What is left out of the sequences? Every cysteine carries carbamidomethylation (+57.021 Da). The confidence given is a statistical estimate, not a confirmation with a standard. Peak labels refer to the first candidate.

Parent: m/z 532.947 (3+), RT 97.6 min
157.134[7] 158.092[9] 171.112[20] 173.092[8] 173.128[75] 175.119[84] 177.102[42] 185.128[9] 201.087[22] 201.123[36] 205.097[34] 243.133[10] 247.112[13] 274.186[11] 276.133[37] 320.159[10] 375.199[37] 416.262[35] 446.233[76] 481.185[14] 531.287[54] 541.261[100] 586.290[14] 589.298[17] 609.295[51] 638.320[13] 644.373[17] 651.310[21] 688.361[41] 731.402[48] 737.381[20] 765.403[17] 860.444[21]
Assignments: y1-NH3 = 158.092; y1 = 175.119; y3 = 416.262; y4 = 531.287; b5 = 541.261; b6 = 638.320; y5 = 644.373; y6 = 731.402; b7 = 737.381; y7 = 860.444
Call: KPDEAPVESLDQLR
How sure: 0.99
PTMs: none; Chemical formula: C68H113N19O25; Calculated monoisotopic mass: 1595.8155 Da; Matched intensity: 39%; From protein: Zinc finger/thioredoxin putative domain-containing protein (PA4851, Q9HUW2); Residues: 235-248; Protein's organism: Pseudomonas aeruginosa; Observed mass: 1595.819 Da; Residues whose order the peaks leave open: K1-A5, Q12-L13

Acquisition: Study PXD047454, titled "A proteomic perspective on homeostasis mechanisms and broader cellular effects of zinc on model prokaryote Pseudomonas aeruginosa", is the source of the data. Sample origin: Pseudomonas aeruginosa PAO1. The sample: material: cells; medium: M9 minimal medium; time: 16 h (mid-log phase). Proteins were subjected to digestion with trypsin. Instrument | Q Exactive.